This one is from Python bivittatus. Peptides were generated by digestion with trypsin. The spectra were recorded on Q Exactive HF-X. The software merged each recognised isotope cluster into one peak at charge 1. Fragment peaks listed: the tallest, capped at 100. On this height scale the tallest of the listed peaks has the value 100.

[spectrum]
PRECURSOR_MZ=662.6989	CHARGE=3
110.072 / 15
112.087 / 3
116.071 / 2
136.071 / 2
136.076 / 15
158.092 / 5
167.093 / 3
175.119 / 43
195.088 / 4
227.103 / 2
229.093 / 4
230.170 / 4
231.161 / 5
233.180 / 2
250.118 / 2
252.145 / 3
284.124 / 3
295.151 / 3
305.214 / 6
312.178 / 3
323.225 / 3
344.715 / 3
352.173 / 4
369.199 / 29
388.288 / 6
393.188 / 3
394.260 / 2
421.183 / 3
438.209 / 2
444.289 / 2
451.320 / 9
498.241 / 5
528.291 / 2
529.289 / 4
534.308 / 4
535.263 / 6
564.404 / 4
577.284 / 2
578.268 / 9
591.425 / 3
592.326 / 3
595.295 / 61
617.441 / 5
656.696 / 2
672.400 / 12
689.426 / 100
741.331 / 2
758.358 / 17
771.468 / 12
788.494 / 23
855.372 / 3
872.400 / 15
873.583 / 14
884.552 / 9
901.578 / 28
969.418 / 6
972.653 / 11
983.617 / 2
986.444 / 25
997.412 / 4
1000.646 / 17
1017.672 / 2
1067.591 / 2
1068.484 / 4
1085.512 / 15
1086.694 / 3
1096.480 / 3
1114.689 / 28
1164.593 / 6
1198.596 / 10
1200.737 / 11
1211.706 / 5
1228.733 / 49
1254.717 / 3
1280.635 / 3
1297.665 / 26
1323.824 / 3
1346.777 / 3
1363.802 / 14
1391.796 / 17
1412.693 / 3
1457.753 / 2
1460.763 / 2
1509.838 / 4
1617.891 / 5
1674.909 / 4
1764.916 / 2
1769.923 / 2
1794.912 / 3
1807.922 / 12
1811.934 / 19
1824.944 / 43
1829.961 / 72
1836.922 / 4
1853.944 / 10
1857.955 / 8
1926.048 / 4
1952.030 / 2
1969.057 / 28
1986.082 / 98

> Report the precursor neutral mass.
The expression (m/z − 1.00728) × 3 evaluates to 1985.075 Da.

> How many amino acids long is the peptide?
Residue count: 14.

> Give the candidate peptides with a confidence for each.
1) (tmtpro)-RIDVIVNNYPEGHR (99%)

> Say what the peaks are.
y1 (175.12), y2 (312.18), y3 (369.20), y4 (498.24), y5 (595.30), y6 (758.36), y7 (872.40), y8 (986.44), y9 (1085.51), y10 (1198.60), y11 (1297.67), y12 (1412.69), b1++ (231.16), b3 (689.43), b4 (788.49), b5 (901.58), b6 (1000.65), b7 (1114.69), b8 (1228.73), b9 (1391.80), b11 (1617.89), b12 (1674.91), y1-NH3 (158.09), y2-NH3 (295.15), y3-NH3 (352.17), y5-H2O (577.28), y5-NH3 (578.27), y6-NH3 (741.33), y7-NH3 (855.37), y8-NH3 (969.42), y9-NH3 (1068.48), y11-NH3 (1280.64), b3-NH3 (672.40), b4-NH3 (771.47), b5-NH3 (884.55), b6-NH3 (983.62), b8-NH3 (1211.71), a5 (873.58), a6 (972.65), a7 (1086.69), a8 (1200.74), a9 (1363.80), parent-H2O+++ (656.70), parent (1986.08), internal-GH-CO (167.09), internal-GH (195.09), internal-PE (227.10), internal-NN (229.09), internal-PEG (284.12), internal-PEGH (421.18), immonium H (110.07), immonium R-NH3 (112.09), immonium Y (136.08), intact tag (305.21)

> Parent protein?
NADH dehydrogenase [ubiquinone] flavoprotein 2, mitochondrial isoform X1 (LOC103066080, A0A9F2WDI3), residues 58 to 71.

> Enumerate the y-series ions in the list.
y1, y2, y3, y4, y5, y6, y7, y8, y9, y10, y11 and y12.

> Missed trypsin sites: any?
1 left uncut: after R1.

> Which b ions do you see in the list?
b1, b3, b4, b5, b6, b7, b8, b9, b11 and b12.